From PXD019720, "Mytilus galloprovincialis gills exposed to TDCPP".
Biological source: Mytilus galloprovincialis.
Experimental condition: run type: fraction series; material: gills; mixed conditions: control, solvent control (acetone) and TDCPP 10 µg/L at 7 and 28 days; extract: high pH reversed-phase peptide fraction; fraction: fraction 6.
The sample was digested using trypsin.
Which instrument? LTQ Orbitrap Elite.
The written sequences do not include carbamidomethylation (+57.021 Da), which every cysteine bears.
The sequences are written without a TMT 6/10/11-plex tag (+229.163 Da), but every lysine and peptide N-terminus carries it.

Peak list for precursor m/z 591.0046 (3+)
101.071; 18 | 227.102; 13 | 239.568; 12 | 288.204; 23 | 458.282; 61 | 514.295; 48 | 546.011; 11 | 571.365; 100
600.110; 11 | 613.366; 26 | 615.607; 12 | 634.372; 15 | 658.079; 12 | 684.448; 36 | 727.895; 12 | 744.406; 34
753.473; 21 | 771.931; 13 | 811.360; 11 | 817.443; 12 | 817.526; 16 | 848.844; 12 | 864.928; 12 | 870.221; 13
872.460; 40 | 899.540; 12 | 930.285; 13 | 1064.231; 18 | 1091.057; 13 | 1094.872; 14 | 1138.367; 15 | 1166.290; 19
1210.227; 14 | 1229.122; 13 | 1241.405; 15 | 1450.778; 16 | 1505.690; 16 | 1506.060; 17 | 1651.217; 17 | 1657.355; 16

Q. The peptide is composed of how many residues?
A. Length: 13 residues.

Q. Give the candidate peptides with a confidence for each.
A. LDLISQQMVPELR - 99%

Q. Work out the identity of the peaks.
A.
- 288.204: y2
- 514.295: y4
- 613.366: y5
- 744.406: y6
- 872.460: y7
- 458.282: b2
- 571.365: b3
- 684.448: b4
- 899.540: b6
- 753.473: b5-H2O
- 227.102: int(PE)
- 101.071: immonium Q

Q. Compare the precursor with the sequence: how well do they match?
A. Calculation gives m/z 591.0044, hence an error of +0.4 ppm.

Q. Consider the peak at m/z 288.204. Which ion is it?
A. Assignment for m/z 288.204: y2, i.e. the last 2 residues (LR), charge 1+.

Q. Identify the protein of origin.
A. V-type H+-transporting ATPase subunit E (MGAL_10B062376, A0A8B6C2G0), residues 200 to 212.

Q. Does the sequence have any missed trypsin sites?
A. None present.